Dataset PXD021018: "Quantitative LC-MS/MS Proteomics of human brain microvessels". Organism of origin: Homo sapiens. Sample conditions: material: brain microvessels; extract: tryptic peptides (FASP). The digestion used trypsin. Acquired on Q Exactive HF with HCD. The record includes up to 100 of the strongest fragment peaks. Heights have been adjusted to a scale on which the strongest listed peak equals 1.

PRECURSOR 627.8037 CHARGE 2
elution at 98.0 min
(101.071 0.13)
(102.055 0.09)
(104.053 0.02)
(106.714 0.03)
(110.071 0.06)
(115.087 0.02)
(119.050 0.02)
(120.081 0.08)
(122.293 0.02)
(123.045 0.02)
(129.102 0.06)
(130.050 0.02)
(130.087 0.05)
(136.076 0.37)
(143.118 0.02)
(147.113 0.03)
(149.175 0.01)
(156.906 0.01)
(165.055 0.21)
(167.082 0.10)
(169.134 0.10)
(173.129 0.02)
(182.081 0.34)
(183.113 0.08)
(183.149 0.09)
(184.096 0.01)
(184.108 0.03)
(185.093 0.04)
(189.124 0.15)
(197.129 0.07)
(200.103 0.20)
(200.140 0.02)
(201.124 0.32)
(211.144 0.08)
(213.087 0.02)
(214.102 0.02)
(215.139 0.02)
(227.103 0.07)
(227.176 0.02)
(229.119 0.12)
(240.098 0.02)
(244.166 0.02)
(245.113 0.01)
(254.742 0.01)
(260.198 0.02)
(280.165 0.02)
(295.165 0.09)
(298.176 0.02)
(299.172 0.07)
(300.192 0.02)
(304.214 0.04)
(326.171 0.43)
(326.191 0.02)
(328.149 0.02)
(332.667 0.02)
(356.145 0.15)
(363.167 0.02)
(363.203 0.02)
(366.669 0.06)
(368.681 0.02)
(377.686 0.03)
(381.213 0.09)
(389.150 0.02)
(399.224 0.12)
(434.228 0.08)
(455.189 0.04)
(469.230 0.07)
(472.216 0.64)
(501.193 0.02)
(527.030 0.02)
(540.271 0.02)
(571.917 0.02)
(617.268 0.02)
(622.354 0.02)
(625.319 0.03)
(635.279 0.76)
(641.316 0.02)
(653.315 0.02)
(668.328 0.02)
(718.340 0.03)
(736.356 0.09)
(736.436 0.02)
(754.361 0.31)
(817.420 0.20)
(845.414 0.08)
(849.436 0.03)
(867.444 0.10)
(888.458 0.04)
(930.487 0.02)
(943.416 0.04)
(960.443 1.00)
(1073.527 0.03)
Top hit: RAEDYPIDLY
P(correct): 0.99
Modifications: none | Calculated mass: 1253.5928 Da | Bond coverage: 6 of 9 | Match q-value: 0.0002 | Protein: Integrin beta-1 (ITGB1, P05556) | Protein positions: 137-146 | Specificity: one end was not made by the enzyme | Order not fixed by the main ion series: R1-D4
Ion assignments: y1 (182.081); y2 (295.165); b4 (472.216); b5 (635.279); b6++ (366.669); b7 (845.414); b8 (960.443); b9 (1073.527); b4-NH3 (455.189); b5-H2O (617.268); b8-NH3 (943.416); a7 (817.420); internal PI-CO (183.149); internal ID-CO (201.124); internal PI (211.144); internal ID (229.119); internal PID (326.171); imm. E (102.055); imm. Y (136.076)